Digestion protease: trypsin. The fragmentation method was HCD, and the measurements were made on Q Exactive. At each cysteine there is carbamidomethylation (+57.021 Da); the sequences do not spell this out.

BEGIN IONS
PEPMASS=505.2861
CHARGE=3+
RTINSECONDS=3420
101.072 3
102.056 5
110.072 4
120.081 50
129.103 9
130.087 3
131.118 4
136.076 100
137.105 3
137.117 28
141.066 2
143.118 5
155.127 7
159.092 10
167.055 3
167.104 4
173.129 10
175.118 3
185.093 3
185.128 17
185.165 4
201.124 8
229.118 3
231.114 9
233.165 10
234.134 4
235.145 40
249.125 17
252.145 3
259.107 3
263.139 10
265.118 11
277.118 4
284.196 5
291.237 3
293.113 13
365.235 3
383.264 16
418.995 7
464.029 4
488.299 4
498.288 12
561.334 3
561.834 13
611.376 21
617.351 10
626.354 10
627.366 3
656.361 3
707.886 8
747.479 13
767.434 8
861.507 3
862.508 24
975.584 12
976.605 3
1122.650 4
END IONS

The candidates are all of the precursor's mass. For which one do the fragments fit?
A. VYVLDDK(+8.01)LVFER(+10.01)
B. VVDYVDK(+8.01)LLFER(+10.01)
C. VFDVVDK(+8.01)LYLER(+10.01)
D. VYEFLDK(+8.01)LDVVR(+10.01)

Candidate D. b and y ions with a match: 4 for A, 2 for B, 2 for C and 14 for D.

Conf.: confident
Interpreted peaks: 136.076 -> immonium Y, 120.081 -> immonium F, 235.145 -> a2+, 862.508 -> y7+, 611.376 -> y5+, 185.128 -> y1+, 249.125 -> int EF-CO, 383.264 -> y3+, 293.113 -> int YE, 747.479 -> y6+, 561.834 -> y9++, 498.288 -> y4+, 975.584 -> y8+, 265.118 -> int YE-CO, 617.351 -> y10-H2O++, 263.139 -> b2+, 626.354 -> y10++, 201.124 -> int LD-CO, 707.886 -> y11++, 102.056 -> immonium E, 284.196 -> y2+, 1122.650 -> y9+, 277.118 -> int EF, 488.299 -> y8++, 365.235 -> y6-H2O++, 656.361 -> b11-H2O++, 252.145 -> int DK(+8.01), 259.107 -> int EF-H2O, 229.118 -> int LD